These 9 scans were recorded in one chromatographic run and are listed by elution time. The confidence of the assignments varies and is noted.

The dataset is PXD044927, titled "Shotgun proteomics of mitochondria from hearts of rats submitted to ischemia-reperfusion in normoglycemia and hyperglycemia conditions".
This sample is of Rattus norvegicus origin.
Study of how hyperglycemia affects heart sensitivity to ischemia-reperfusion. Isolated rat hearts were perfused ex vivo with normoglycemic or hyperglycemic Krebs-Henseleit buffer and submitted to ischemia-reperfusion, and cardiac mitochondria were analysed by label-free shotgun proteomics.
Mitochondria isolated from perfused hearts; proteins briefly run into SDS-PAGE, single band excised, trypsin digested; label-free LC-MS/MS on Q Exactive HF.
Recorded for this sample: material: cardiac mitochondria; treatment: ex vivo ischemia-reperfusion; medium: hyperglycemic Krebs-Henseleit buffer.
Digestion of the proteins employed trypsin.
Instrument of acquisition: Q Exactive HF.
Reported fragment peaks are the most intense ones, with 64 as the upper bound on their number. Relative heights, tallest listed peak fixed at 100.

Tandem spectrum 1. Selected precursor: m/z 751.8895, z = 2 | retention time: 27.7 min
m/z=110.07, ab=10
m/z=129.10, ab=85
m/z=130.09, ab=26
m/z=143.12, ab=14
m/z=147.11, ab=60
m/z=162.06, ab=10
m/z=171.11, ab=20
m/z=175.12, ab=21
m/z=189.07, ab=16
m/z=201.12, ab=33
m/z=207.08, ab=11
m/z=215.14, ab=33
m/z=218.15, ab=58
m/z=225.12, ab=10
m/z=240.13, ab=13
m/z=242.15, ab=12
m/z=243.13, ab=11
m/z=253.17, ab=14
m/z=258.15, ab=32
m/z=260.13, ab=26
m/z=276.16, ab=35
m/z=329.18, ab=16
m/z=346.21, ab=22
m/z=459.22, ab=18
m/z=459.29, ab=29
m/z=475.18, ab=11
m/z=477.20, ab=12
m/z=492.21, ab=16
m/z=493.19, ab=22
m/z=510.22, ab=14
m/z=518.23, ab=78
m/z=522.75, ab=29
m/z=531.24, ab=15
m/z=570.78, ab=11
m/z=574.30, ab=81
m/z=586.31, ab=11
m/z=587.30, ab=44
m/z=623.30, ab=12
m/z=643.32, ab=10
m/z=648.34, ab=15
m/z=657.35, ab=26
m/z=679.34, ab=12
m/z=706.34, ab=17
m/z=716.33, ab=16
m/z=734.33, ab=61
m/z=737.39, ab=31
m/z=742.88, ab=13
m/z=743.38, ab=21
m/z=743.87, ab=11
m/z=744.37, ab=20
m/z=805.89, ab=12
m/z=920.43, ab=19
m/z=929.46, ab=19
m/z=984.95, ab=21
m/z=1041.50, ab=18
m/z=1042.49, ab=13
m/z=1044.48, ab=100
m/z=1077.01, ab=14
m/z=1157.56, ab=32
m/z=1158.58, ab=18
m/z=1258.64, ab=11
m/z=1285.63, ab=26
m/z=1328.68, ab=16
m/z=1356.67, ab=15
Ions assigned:
m/z 147.11: y1 +K
m/z 218.15: y2 +A
m/z 346.21: y3 +Q
m/z 459.29: y4 +L
m/z 586.31: b4
m/z 657.35: b5 +A
m/z 744.37: b6 +S
m/z 929.46: b8 +GQ
m/z 1044.48: b9 +D
m/z 522.75: b9++
m/z 1285.63: b11 +LQ
m/z 643.32: b11++
m/z 1356.67: b12 +A
m/z 129.10: y1-H2O
m/z 130.09: y1-NH3
m/z 201.12: y2-NH3
m/z 329.18: y3-NH3
m/z 253.17: b2-NH3
m/z 570.78: b10-NH3++
m/z 1328.68: a12
m/z 742.88: precursor-H2O++
m/z 743.38: precursor-NH3++
Likeliest peptide: LRNW[+15.9949]ASGQDLQAK
Estimated confidence: fair, 75%
Observed mass: 1501.764 Da

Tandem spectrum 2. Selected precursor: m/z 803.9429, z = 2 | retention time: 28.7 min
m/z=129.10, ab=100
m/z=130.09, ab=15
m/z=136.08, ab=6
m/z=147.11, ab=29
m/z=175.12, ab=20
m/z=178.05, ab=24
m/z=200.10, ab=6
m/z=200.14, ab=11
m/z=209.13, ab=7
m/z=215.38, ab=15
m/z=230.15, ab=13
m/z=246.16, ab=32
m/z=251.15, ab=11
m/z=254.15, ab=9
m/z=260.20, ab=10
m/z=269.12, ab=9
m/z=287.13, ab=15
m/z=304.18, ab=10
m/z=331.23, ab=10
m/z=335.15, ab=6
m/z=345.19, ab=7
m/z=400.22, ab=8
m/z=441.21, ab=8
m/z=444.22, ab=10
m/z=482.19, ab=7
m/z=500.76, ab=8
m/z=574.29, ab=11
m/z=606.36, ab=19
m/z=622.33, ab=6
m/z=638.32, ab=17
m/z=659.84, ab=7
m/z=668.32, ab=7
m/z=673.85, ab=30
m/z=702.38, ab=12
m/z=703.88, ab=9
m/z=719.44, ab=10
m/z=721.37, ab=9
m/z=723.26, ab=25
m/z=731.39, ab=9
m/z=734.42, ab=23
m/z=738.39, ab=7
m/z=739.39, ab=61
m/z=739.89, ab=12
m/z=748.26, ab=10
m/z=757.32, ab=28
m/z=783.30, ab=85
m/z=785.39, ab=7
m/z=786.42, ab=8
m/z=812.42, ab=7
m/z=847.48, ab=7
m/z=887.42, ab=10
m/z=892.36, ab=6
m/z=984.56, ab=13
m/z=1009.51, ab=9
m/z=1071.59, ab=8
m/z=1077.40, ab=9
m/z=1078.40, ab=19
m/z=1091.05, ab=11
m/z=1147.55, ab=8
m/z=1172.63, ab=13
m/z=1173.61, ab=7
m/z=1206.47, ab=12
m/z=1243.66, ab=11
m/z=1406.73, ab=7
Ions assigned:
m/z 147.11: y1 +K
m/z 260.20: y2 +I
m/z 331.23: y3 +A
m/z 606.36: y5 +FQ
m/z 719.44: y6 +I
m/z 984.56: y8 +HQ
m/z 1071.59: y9 +S
m/z 1172.63: y10 +T
m/z 1243.66: y11 +A
m/z 1406.73: y12 +Y
m/z 703.88: y12++
m/z 739.39: y13++ +A
m/z 200.14: b2 +KA
m/z 622.33: b6
m/z 887.42: b8 +HQ
m/z 444.22: b8++
m/z 500.76: b9++ +I
m/z 574.29: b10++ +F
m/z 638.32: b11++ +Q
m/z 673.85: b12++ +A
m/z 129.10: y1-H2O
m/z 130.09: y1-NH3
m/z 345.19: b3-H2O
m/z 721.37: b13-H2O++
m/z 136.08: Imm-Y
Likeliest peptide: KAYATSHQIFQAIK with an M+1 precursor
Estimated confidence: firm, 99%
Matched intensity: 45%
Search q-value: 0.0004
Protein match: MICOS complex subunit (Apool, A6IV95)
Location: 167-180
Observed mass: 1605.871 Da (M+1 peak)
Residues whose order the peaks leave open: H7-Q8

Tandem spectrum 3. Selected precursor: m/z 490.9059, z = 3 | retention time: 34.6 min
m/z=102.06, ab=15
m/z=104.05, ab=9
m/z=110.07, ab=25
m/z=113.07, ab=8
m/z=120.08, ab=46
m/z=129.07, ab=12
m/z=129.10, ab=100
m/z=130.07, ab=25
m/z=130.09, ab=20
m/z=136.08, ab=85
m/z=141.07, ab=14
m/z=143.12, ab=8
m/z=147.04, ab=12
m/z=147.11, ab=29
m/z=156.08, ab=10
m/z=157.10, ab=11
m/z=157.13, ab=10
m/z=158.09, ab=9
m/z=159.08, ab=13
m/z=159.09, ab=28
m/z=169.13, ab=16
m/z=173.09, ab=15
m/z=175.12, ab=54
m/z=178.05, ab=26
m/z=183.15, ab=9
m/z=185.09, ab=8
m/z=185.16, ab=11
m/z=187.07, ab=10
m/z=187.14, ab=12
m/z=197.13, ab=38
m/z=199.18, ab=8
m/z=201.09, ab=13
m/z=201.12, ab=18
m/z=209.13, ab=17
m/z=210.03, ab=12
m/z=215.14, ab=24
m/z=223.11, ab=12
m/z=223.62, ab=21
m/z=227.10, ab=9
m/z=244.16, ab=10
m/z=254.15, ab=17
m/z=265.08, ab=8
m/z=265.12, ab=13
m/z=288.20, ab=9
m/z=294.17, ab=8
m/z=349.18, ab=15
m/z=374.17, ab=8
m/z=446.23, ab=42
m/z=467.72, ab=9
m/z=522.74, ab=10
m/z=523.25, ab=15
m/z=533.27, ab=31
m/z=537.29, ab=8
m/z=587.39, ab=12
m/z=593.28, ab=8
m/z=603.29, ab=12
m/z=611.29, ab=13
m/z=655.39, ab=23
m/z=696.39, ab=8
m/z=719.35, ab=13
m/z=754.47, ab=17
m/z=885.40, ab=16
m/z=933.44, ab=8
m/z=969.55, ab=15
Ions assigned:
m/z 175.12: y1 +R
m/z 288.20: y2 +I
m/z 603.29: y4 +C[+125.0477]S
m/z 933.44: y7 +SDK
m/z 158.09: y1-NH3
m/z 522.74: y8-H2O++
m/z 102.06: a1
m/z 215.14: a2
m/z 136.08: Imm-Y
m/z 523.25: y8-H2O++ iso1
Likeliest peptide: EIYESDKC[+125.0477]SIR with an M+3 precursor
Estimated confidence: tentative, 50%
Observed mass: 1469.696 Da (M+3 peak)

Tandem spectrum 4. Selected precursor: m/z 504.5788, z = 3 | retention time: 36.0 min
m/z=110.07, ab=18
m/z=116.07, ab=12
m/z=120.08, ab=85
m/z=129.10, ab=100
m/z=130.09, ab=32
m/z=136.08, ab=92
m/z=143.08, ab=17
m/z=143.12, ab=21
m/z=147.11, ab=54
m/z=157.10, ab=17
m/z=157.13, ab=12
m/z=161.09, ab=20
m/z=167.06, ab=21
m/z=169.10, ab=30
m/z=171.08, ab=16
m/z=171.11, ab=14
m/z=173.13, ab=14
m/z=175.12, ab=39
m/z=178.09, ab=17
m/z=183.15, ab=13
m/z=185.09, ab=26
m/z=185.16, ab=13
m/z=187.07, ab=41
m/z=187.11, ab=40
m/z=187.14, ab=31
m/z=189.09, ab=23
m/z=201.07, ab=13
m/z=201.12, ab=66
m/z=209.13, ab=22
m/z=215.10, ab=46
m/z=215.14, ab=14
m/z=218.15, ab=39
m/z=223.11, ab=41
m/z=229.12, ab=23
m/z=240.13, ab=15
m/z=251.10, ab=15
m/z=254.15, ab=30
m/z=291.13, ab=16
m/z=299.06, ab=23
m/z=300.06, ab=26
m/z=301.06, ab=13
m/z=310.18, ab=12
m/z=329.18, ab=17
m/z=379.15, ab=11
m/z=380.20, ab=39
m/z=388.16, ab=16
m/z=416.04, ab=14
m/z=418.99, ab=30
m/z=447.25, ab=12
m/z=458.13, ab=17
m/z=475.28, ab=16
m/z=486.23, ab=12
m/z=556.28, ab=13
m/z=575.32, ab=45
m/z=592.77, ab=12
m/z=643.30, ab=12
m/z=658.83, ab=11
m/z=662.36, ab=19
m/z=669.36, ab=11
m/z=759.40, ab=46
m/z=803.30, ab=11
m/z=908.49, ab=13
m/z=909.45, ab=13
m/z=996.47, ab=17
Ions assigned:
m/z 147.11: y1 +K
m/z 218.15: y2 +A
m/z 475.28: y4 +KE
m/z 996.47: y8
m/z 592.77: y10++ +ST
m/z 215.10: b2 +VD
m/z 129.10: y1-H2O
m/z 130.09: y1-NH3
m/z 201.12: y2-NH3
m/z 329.18: y3-H2O
m/z 310.18: b3-H2O
m/z 187.11: a2
Likeliest peptide: VDLSTSTDW[+31.9898]KEAK
Estimated confidence: good, 85%
Matched intensity: 28%
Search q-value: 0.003
Observed mass: 1510.715 Da
Residues whose order the peaks leave open: V1-D2, S4-T5, S6-W9, K10-E11

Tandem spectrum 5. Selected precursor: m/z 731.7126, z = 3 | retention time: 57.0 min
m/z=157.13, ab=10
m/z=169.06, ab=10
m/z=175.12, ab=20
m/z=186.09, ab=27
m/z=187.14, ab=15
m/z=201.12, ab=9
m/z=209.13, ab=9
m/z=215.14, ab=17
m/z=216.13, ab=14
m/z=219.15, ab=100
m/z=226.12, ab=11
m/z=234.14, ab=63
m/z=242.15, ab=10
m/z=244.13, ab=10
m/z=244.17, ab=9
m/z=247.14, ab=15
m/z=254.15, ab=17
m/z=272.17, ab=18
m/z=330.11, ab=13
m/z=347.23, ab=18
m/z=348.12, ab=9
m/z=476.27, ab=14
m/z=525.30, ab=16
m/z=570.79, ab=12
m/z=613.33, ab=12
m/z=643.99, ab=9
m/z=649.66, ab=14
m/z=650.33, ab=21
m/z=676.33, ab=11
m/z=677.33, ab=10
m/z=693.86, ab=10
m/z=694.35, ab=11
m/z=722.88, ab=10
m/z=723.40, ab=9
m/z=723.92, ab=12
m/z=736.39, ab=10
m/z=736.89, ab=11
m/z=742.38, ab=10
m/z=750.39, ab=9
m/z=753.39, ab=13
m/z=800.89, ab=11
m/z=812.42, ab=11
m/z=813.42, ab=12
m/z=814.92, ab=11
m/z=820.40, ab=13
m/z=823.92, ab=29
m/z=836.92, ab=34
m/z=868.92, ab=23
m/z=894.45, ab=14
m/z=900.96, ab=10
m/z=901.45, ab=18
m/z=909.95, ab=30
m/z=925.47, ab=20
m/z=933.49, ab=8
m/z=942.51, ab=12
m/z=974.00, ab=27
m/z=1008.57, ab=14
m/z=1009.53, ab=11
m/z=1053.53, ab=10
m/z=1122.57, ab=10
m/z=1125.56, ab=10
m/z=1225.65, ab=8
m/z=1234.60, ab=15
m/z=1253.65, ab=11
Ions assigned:
m/z 234.14: y2 +SK
m/z 347.23: y3 +I
m/z 476.27: y4 +E
m/z 694.35: y5 +W[+31.9898]
m/z 894.45: y7 +SL
m/z 1122.57: y9 +ID
m/z 823.92: y14++
m/z 909.95: y16++ +GD
m/z 974.00: y17++ +K
m/z 649.66: y17+++
m/z 247.14: b2 +FV
m/z 942.51: b9
m/z 650.33: b12++ +EID
m/z 693.86: b13++ +S
m/z 750.39: b14++ +L
m/z 216.13: y2-H2O
m/z 676.33: y5-H2O
m/z 1234.60: y10-NH3
m/z 814.92: y14-H2O++
m/z 900.96: y16-H2O++
m/z 901.45: y16-NH3++
m/z 925.47: b9-NH3
m/z 1053.53: b10-H2O
m/z 219.15: a2
m/z 201.12: internal SL
m/z 330.11: internal W[+31.9898]E-H2O
m/z 348.12: internal W[+31.9898]E
Likeliest peptide: FVKGDARPAEIDSLW[+31.9898]EISK
Estimated confidence: good, 90%
Matched intensity: 53%
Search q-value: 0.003
Protein match: NADH dehydrogenase [ubiquinone] flavoprotein 1, mitochondrial (Ndufv1, A0A8I6ALF5)
Location: 399-417
Observed mass: 2192.116 Da
Residues whose order the peaks leave open: F1-V2, G4-D5, A6-A9, I11-D12, S18-K19

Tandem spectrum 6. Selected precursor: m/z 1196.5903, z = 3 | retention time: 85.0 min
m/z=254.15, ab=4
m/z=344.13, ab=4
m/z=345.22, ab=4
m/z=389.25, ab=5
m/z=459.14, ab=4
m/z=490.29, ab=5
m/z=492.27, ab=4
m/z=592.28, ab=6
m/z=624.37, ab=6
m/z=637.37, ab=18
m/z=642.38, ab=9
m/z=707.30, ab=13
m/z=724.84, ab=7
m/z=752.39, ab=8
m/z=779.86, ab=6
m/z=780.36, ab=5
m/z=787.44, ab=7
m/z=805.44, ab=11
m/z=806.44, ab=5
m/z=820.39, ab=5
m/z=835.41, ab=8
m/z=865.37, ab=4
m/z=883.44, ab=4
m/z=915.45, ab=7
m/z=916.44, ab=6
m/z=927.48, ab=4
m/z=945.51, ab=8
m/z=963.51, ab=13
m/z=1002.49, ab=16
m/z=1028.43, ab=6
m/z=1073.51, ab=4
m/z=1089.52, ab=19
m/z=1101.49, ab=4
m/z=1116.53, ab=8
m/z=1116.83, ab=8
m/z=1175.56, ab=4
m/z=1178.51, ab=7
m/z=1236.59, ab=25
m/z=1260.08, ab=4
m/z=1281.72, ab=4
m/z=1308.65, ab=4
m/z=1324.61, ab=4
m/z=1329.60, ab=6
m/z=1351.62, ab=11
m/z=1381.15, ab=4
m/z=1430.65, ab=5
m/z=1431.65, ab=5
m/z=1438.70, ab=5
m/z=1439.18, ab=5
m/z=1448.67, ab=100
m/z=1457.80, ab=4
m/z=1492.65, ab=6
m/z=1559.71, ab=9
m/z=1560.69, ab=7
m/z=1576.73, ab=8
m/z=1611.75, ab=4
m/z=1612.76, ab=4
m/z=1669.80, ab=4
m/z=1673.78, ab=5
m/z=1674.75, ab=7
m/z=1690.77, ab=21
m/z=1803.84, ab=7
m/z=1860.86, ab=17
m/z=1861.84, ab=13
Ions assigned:
m/z 389.25: y3 +TIR
m/z 490.29: y4 +T
m/z 637.37: y5 +F
m/z 752.39: y6 +D
m/z 915.45: y7 +Y
m/z 1002.49: y8 +S
m/z 1089.52: y9 +S
m/z 1236.59: y10 +F
m/z 1351.62: y11 +D
m/z 1448.67: y12 +P
m/z 724.84: y12++
m/z 1576.73: y13 +Q
m/z 1690.77: y14 +N
m/z 1803.84: y15 +L
m/z 642.38: b6
m/z 805.44: b7 +Y
m/z 963.51: b9 +GT
m/z 1308.65: b12 +PTM[+15.9949]
m/z 1669.80: b15 +FVD
m/z 835.41: b15++
m/z 1430.65: y12-H2O
m/z 1431.65: y12-NH3
m/z 1559.71: y13-NH3
m/z 779.86: y13-H2O++
m/z 780.36: y13-NH3++
m/z 624.37: b6-H2O
m/z 787.44: b7-H2O
m/z 945.51: b9-H2O
m/z 1438.70: b13-NH3
m/z 883.44: b16-NH3++
m/z 592.28: internal PTM[+15.9949]FV
m/z 707.30: internal PTM[+15.9949]FVD
Likeliest peptide: EKGTLLYGTPTM[+15.9949]FVDILNQPDFSSYDFTTIR with an M+2 precursor
Estimated confidence: firm, 98%
Matched intensity: 68%
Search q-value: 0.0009
Observed mass: 3586.749 Da (M+2 peak)
Residues whose order the peaks leave open: E1-L6, G8-T9, P10-M12, F13-D15, T29-R31

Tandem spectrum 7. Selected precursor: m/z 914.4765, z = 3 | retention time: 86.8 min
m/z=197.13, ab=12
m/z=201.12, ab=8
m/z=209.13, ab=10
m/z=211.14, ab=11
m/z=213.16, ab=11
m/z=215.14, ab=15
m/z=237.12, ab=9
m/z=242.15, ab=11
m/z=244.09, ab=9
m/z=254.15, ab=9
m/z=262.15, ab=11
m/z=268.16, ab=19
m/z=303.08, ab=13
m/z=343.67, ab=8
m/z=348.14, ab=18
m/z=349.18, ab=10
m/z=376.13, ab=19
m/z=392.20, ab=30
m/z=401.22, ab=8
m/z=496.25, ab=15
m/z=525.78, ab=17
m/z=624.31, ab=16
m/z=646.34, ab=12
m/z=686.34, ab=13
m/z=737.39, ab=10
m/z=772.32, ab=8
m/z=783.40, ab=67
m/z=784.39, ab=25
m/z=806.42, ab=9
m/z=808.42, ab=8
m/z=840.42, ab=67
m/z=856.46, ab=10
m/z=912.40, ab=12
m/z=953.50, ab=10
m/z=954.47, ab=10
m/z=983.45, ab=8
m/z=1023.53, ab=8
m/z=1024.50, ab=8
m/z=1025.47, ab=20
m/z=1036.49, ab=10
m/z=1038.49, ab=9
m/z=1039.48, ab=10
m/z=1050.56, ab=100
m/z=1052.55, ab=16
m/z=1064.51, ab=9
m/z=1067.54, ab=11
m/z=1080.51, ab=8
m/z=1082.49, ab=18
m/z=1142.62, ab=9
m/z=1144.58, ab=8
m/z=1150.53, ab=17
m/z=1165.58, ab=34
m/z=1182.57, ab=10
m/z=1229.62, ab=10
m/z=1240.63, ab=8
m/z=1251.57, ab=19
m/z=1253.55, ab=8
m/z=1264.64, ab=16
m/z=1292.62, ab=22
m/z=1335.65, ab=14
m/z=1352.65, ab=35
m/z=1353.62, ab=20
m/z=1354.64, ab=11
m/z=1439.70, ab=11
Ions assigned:
m/z 401.22: y3 +PER
m/z 686.34: y6 +PTS
m/z 343.67: y6++
m/z 783.40: y7 +P
m/z 392.20: y7++
m/z 840.42: y8 +G
m/z 953.50: y9 +L
m/z 1050.56: y10 +P
m/z 525.78: y10++
m/z 1165.58: y11 +D
m/z 1264.64: y12 +V
m/z 912.40: b8
m/z 1025.47: b9 +I
m/z 1082.49: b10 +G
m/z 1292.62: b12 +PI
m/z 624.31: y12-NH3++
m/z 197.13: internal PV
m/z 211.14: internal PI
m/z 268.16: internal IGP
Likeliest peptide: FGC[+125.0477]GPPVEIGPILAVDPLGPPTSPER with an M+1 precursor
Estimated confidence: good, 90%
Matched intensity: 49%
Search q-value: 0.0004
Observed mass: 2740.408 Da (M+1 peak)
Residues whose order the peaks leave open: F1-E8, P11-I12, L13-A14, P21-S23, P24-R26

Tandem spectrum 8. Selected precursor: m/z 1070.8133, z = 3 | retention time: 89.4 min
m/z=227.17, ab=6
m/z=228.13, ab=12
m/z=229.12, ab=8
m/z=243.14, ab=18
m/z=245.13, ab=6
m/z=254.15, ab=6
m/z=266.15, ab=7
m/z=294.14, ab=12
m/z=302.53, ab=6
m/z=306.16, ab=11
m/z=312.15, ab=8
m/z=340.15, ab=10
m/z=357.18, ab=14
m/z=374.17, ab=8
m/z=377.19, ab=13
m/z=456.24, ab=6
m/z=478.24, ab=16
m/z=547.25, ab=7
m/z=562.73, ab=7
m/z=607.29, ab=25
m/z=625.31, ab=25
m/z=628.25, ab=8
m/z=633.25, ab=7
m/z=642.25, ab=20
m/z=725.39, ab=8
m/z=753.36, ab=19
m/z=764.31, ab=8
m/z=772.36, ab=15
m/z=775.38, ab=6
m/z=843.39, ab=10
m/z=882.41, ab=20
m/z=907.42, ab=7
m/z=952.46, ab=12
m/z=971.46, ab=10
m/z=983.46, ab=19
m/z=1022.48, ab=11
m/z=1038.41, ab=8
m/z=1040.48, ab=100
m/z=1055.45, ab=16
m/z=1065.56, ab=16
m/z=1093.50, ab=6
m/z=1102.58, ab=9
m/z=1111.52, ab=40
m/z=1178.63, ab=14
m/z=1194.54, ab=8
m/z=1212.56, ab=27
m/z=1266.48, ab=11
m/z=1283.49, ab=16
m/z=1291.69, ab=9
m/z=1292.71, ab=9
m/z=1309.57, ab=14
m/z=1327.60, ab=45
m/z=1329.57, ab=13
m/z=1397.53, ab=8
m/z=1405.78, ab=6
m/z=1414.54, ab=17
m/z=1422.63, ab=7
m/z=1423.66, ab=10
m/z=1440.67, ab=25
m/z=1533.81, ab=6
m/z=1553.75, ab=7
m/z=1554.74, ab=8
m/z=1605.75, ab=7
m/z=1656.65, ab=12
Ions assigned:
m/z 306.16: y2 +MR
m/z 377.19: y3 +A
m/z 478.24: y4 +T
m/z 625.31: y5 +F
m/z 753.36: y6 +Q
m/z 882.41: y7 +E
m/z 983.46: y8 +T
m/z 1040.48: y9 +G
m/z 1111.52: y10 +A
m/z 1212.56: y11 +T
m/z 1327.60: y12 +D
m/z 1440.67: y13 +L
m/z 1553.75: y14 +I
m/z 228.13: b2 +QV
m/z 357.18: b3 +E
m/z 456.24: b4 +V
m/z 1055.45: b8
m/z 1283.49: b9 +C[+125.0477]
m/z 1414.54: b10 +M
m/z 1656.65: b12 +LE
m/z 1022.48: y9-H2O
m/z 1093.50: y10-H2O
m/z 547.25: y10-H2O++
m/z 1194.54: y11-H2O
m/z 1309.57: y12-H2O
m/z 1423.66: y13-NH3
m/z 340.15: b3-NH3
m/z 1038.41: b8-NH3
m/z 1266.48: b9-NH3
m/z 227.17: internal IL
m/z 229.12: internal VE
m/z 243.14: internal LE
m/z 245.13: internal ML
m/z 374.17: internal MLE
m/z 1554.74: y14 iso1
Likeliest peptide: QVEVDC[+125.0477]QQC[+125.0477]MLEILDTAGTEQFTAMR with an M+1 precursor
Estimated confidence: firm, 99%
Matched intensity: 68%
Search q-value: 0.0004
Observed mass: 3209.418 Da (M+1 peak)
Residues whose order the peaks leave open: Q1-V2, D5-Q8, L11-E12, M25-R26

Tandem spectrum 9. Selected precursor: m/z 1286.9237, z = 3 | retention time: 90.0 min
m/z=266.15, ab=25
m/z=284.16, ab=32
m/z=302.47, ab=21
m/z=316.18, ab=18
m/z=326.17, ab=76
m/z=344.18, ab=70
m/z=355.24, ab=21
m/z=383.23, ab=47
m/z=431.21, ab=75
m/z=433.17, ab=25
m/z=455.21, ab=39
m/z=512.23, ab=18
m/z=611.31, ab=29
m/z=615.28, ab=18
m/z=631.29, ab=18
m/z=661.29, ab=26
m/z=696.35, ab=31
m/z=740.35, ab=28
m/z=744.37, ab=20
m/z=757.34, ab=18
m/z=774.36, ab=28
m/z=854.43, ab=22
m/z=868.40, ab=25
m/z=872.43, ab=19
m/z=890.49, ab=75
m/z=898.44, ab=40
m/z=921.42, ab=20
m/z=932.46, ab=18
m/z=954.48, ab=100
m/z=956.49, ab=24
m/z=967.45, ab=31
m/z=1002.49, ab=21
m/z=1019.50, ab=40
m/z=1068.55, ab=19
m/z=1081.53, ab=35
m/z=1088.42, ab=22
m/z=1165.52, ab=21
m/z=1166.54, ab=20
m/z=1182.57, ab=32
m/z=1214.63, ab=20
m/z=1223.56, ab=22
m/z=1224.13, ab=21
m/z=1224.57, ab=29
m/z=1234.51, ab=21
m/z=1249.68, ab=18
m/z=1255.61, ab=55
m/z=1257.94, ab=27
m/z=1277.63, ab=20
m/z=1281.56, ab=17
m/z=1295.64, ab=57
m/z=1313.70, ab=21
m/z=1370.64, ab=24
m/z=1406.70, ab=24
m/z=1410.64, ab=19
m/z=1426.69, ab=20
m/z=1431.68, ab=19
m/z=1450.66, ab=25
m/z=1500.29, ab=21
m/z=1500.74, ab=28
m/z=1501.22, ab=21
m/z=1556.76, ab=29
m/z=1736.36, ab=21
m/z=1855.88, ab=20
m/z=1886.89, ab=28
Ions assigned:
m/z 774.36: y7
m/z 1234.51: y11
m/z 1281.56: y23++
m/z 631.29: b6
m/z 744.37: b7 +L
m/z 872.43: b8 +Q
m/z 1019.50: b9 +F
m/z 1182.57: b10 +Y
m/z 1295.64: b11 +I
m/z 757.34: y7-NH3
m/z 1088.42: y10-NH3
m/z 854.43: b8-H2O
m/z 1002.49: b9-NH3
m/z 1165.52: b10-NH3
m/z 1277.63: b11-H2O
Likeliest peptide: SGIQNMLQFYIPEVEGVEQVMDDEESDEKEANSP with an M+2 precursor
Estimated confidence: tentative, 55%
Observed mass: 3857.749 Da (M+2 peak)